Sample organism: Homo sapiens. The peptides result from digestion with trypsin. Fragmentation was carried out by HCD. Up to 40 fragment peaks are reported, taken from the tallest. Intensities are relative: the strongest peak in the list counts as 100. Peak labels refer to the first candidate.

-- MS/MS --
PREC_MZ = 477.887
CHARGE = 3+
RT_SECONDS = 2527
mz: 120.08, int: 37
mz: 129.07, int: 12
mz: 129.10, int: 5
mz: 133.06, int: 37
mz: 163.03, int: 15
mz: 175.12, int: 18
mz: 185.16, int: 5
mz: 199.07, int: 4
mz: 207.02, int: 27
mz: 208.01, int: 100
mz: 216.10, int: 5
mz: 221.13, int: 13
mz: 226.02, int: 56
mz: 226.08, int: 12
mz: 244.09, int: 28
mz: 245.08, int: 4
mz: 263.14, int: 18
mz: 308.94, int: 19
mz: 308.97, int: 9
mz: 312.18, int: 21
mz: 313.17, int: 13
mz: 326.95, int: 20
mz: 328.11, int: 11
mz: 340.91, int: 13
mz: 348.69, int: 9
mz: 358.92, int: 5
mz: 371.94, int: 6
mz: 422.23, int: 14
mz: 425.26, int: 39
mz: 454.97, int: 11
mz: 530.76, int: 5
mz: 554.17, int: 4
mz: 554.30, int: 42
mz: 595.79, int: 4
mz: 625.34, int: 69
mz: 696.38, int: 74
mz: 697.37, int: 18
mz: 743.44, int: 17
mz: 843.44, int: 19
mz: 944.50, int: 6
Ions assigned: [(175.12, "y1"), (312.18, "y2"), (425.26, "y3"), (554.30, "y4"), (625.34, "y5"), (313.17, "y5^2"), (696.38, "y6"), (348.69, "y6^2"), (422.23, "y7^2"), (944.50, "y8"), (244.09, "b2"), (226.08, "b2-H2O"), (216.10, "a2"), (245.08, "int. ED"), (120.08, "imm(F)")]
Peptide: N(deam)QEDTFAAELHR
Confidence: 70%
Competing matches: NQ(deam)EDTFAAELHR 30%